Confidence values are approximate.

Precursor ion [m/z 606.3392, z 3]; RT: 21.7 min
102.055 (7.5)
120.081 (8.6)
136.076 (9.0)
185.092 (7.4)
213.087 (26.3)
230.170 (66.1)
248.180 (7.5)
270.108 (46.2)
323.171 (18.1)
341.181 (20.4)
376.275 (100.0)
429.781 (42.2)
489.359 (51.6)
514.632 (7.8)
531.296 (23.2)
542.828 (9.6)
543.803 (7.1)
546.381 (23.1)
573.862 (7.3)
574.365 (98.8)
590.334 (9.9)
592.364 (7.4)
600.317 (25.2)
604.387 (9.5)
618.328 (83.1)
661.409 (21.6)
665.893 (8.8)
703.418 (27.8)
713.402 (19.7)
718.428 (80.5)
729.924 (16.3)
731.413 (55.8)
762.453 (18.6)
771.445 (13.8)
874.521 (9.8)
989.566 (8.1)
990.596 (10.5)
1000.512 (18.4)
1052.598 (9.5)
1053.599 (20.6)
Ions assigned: 376.275 y1, 489.359 y2, 604.387 y3, 661.409 y4, 718.428 y5, 874.521 y7, 543.803 y9^2, 531.296 b3, 618.328 b4, 731.413 b5, 1000.512 b8, 600.317 b4-18, 713.402 b5-18, 590.334 a4, 703.418 a5, 185.092 internal PD-28, 213.087 internal PD, 270.108 internal PDG, 102.055 imm E, 230.170 whole tag
Sequence: [+229.1629]-TAESIPDGVGGDIK[+229.1629]
Confidence: high
Theoretical neutral mass: 1815.9984 Da
Explained intensity: 66%
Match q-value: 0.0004
Organism: Gallus gallus
Measured neutral mass: 1815.996 Da

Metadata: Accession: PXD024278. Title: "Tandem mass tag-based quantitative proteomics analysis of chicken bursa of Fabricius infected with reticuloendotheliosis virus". The sample derives from Gallus gallus. Sample conditions: strain: specific-pathogen-free chicken; material: bursa of Fabricius; fraction: 5. The digesting enzyme was trypsin. Instrument = Q Exactive Plus; fragmentation = HCD.